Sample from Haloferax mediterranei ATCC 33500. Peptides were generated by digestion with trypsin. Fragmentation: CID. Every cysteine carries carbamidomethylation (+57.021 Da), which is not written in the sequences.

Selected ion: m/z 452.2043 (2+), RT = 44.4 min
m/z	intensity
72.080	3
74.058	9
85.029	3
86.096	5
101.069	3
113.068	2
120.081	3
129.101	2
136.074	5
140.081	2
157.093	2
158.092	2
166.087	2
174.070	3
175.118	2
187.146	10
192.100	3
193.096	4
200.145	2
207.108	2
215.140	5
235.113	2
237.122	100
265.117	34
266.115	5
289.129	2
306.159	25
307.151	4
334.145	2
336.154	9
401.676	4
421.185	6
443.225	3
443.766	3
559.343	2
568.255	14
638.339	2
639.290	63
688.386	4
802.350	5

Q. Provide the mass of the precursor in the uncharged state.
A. It is 902.394 Da, since (m/z − 1.00728) × 2 gives that value.

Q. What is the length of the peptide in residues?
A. Its length is 7 residues.

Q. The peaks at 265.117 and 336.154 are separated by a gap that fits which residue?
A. Between the peaks lies a gap of 71.037, matching alanine (A), for which the residue mass is 71.037.

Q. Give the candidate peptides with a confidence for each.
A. TYAFDMR
How sure: very strong

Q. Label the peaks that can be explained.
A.
- imm. F, 120.081
- imm. Y, 136.074
- y1-NH3, 158.092
- y1, 175.118
- a2, 237.122
- b2, 265.117
- y2-NH3, 289.129
- y2, 306.159
- b3, 336.154
- y6(2+), 401.676
- y3, 421.185
- y4, 568.255
- y5, 639.290
- y6, 802.350

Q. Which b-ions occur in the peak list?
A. b2 and b3.